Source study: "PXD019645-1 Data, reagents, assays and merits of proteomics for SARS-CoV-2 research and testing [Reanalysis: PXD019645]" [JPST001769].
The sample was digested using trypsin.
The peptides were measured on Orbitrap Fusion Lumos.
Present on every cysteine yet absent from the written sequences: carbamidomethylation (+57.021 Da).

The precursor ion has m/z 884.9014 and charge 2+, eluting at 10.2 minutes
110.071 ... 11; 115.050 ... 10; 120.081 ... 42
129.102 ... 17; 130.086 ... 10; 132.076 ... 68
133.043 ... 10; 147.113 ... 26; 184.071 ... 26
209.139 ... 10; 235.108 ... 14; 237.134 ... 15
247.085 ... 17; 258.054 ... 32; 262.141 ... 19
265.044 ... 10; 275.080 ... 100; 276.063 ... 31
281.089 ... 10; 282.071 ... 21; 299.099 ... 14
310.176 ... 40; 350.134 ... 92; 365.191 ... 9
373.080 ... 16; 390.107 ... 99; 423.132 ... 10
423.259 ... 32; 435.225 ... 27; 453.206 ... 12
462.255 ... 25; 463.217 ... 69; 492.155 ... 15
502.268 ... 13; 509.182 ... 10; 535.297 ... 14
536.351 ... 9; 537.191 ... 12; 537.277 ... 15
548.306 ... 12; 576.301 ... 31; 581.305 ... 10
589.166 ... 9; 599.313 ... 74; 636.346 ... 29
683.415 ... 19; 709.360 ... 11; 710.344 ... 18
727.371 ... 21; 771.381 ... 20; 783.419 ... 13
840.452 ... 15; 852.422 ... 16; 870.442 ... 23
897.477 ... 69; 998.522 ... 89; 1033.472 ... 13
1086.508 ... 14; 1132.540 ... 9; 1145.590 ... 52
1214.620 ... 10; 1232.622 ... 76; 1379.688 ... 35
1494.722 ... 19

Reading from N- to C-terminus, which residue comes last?
K (lysine).

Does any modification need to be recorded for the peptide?
Nope.

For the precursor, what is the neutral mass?
1767.788 Da, found by subtracting 1.00728 from the m/z and multiplying the difference by 2.

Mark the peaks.
y1 +K = 147.11, y2 +D = 262.14, y4 +VT = 462.26, y5 +H = 599.31, y6 +Q = 727.37, y7 +L = 840.45, y8 +G = 897.48, y9 +T = 998.52, y10 +F = 1145.59, y11 +S = 1232.62, y12 +F = 1379.69, y13 +D = 1494.72, b2 +NC = 275.08, b3 +D = 390.11, y1-H2O = 129.10, y1-NH3 = 130.09, y5-H2O = 581.31, y6-H2O = 709.36, y6-NH3 = 710.34, y11-H2O = 1214.62, b2-NH3 = 258.05, b3-NH3 = 373.08, a2 = 247.09, internal-HV-CO = 209.14, internal-FS = 235.11, internal-HV = 237.13, internal-CD = 276.06, internal-DFS = 350.13, internal-QHV = 365.19, internal-CDF = 423.13, internal-HVTD = 453.21, immonium H = 110.07, immonium F = 120.08, immonium C(cam) = 133.04

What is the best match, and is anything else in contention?
1. NCDFSFTGLQHVTDK (firm, 99%)